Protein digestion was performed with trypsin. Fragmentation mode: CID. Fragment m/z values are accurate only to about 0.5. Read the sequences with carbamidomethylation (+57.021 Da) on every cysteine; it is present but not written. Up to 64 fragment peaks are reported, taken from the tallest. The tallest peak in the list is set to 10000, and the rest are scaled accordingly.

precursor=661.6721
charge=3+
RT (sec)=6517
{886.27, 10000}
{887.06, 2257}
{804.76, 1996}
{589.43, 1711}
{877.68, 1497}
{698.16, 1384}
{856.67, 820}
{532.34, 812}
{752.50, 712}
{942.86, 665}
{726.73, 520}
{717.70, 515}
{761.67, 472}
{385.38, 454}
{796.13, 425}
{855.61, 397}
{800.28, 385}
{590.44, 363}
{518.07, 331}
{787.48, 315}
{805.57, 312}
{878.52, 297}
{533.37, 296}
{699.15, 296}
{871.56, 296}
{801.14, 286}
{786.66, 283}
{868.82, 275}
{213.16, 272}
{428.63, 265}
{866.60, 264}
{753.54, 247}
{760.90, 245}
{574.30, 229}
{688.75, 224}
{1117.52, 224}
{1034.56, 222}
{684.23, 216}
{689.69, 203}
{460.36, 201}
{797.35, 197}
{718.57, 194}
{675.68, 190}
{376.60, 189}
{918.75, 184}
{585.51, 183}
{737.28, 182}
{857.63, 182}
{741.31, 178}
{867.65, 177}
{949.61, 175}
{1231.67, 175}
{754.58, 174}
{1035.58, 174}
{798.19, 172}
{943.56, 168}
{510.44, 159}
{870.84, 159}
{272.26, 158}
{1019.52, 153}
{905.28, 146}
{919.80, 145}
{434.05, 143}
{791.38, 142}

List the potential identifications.
VLYSSVHYPANYGFIPR (99%)

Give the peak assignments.
886.27,y15++
804.76,y14++
589.43,y5
698.16,b12++
856.67,b15++
532.34,y4
752.50,y6
942.86,y16++
726.73,b13++
385.38,y3
800.28,b14++
590.44,y5 isotope
518.07,y9++
533.37,y4 isotope
786.66,b7
213.16,b2
866.60,y7
753.54,y6 isotope
760.90,y13++
1117.52,b10
1034.56,y9
867.65,y7 isotope
1035.58,y9 isotope

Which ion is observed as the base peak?
The peak at m/z 886.27 is y15++: the last 15 residues (YSSVHYPANYGFIPR), charge 2+.

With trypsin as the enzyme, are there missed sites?
Missed sites: 0.

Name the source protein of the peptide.
Inorganic pyrophosphatase (ppa, A0A1Z3NBQ6, Bdellovibrio bacteriovorus), residues 45 to 61.